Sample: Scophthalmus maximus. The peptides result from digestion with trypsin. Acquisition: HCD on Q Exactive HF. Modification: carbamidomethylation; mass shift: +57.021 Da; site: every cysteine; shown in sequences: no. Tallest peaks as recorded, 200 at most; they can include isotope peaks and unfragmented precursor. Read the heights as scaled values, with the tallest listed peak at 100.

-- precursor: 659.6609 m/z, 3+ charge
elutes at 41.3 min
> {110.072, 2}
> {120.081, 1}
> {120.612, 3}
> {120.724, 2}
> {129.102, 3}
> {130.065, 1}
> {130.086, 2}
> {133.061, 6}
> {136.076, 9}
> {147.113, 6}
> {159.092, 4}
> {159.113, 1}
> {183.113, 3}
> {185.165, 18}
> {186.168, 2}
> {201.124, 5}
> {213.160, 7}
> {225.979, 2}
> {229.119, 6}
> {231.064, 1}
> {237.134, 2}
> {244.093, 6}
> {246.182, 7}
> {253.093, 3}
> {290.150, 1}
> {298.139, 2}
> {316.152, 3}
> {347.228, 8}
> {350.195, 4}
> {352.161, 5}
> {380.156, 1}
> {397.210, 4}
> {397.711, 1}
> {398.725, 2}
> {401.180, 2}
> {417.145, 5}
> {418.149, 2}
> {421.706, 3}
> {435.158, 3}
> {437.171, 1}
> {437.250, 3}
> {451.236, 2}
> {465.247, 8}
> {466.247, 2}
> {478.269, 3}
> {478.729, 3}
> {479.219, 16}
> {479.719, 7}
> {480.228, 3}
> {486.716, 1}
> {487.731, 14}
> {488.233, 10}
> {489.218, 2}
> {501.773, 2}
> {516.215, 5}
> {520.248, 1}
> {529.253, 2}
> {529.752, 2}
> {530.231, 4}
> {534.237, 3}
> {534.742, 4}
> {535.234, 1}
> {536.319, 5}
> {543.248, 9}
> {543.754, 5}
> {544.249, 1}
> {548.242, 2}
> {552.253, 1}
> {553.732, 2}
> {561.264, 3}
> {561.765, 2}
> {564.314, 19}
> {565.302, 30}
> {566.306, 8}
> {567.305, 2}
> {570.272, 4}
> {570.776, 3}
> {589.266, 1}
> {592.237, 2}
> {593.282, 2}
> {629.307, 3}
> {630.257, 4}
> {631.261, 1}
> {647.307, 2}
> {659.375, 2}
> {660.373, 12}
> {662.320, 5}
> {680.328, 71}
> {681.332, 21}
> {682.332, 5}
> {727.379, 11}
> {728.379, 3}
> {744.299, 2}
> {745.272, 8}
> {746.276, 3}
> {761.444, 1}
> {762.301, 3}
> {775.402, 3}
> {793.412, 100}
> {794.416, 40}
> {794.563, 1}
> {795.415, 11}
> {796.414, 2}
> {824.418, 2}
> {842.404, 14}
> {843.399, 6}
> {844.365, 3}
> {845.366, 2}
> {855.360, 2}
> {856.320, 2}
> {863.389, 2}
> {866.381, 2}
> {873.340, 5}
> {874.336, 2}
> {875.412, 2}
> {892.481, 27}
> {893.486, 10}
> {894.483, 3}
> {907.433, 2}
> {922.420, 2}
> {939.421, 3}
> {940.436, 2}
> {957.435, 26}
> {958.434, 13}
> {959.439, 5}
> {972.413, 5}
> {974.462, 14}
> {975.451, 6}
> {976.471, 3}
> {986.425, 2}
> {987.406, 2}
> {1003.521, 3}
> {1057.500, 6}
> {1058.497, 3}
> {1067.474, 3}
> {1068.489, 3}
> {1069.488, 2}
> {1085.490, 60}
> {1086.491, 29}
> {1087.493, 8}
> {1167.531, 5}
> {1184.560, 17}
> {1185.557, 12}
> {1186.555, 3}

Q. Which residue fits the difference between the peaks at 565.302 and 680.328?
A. A difference of 115.026 is observed; it matches aspartate (D), residue mass 115.027.

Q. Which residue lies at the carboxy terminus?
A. It is lysine (K).

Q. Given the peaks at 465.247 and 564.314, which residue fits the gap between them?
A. Gap: 99.067 | Match: valine (V) | Residue mass: 99.068

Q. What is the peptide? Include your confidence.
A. LVDHVYDDQVIDSMTVK
Probability: 99%
Alternative assignments: none in contention

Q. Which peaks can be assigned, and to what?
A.
immonium H 110.072
y1-H2O 129.102
y1-NH3 130.086
immonium Y 136.076
y1 147.113
internal TV-H2O 183.113
a2 185.165
a2 isotope 186.168
internal TV 201.124
b2 213.160
internal ID 229.119
internal HV 237.134
internal DQ 244.093
y2 246.182
internal DH 253.093
internal IDS-H2O 298.139
internal IDS 316.152
y3 347.228
internal VDH 352.161
y7++ 397.210
y7++ isotope 397.711
b7++ 421.706
internal DSMT 435.158
a4 437.250
b4 465.247
b4 isotope 466.247
y4 478.269
b8++ 479.219
b8++ isotope 479.719
y9-H2O++ 501.773
a5 536.319
b9++ 543.248
b9++ isotope 543.754
b5 564.314
y5 565.302
y5 isotope 566.306
y5 2nd isotope 567.305
y6-H2O 662.320
y6 680.328
y6 isotope 681.332
y6 2nd isotope 682.332
b6 727.379
b6 isotope 728.379
y7-H2O 775.402
y7 793.412
y7 isotope 794.416
y7 2nd isotope 795.415
y7 3rd isotope 796.414
b7 842.404
y8 892.481
y8 isotope 893.486
y8 2nd isotope 894.483
b8-H2O 939.421
b8 957.435
b8 isotope 958.434
b8 2nd isotope 959.439
y9-NH3 1003.521
a9 1057.500
a9 isotope 1058.497
b9-H2O 1067.474
b9 1085.490
b9 isotope 1086.491
b9 2nd isotope 1087.493
b10-NH3 1167.531
b10 1184.560
b10 isotope 1185.557
b10 2nd isotope 1186.555

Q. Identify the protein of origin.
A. Dolichyl-diphosphooligosaccharide--protein glycosyltransferase subunit 1 (F2P81_013008, A0A6A4STM7), residues 351 to 367; number of other genes with the same peptide: 1.

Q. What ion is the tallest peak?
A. m/z 793.412 is identified as y7, representing the last 7 residues (IDSMTVK), charge 1+.

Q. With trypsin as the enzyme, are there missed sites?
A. There are none.

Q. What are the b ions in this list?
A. b2, b4, b5, b6, b7, b8, b9 and b10.